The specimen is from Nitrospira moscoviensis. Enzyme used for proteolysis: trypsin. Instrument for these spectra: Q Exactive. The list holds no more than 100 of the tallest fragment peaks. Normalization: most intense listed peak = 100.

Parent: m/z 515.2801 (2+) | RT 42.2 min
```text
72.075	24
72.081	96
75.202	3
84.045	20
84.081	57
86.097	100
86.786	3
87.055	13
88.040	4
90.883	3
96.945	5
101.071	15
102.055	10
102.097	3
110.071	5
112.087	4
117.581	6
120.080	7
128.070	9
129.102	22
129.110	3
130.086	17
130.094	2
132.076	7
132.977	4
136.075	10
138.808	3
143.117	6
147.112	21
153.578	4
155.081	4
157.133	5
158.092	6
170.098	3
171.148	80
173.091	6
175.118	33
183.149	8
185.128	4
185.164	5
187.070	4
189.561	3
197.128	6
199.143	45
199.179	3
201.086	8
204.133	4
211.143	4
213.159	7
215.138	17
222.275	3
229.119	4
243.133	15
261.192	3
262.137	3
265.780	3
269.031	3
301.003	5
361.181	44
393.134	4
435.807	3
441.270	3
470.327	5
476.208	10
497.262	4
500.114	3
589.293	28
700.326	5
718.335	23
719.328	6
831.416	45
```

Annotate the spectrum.
- y1 +R, 175.118
- y3 +GE, 361.181
- y4 +D, 476.208
- y5 +L, 589.293
- y6 +E, 718.335
- y7 +L, 831.416
- b2 +VV, 199.143
- b4 +LE, 441.270
- y1-NH3, 158.092
- y6-H2O, 700.326
- a2, 171.148
- int(VL-CO), 185.164
- int(GE), 187.070
- int(VL), 213.159
- int(LE-CO), 215.138
- int(LD), 229.119
- int(LE), 243.133
- V immonium, 72.081
- E-H2O immonium, 84.045
- L/I immonium, 86.097
- D immonium, 88.040
- E immonium, 102.055
- R-NH3 immonium, 112.087

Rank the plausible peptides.
VVLELDGER, high

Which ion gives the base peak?
The peak at m/z 86.097 comes from L/I immonium, that is, the immonium ion of leucine or isoleucine.

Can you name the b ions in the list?
b2 and b4.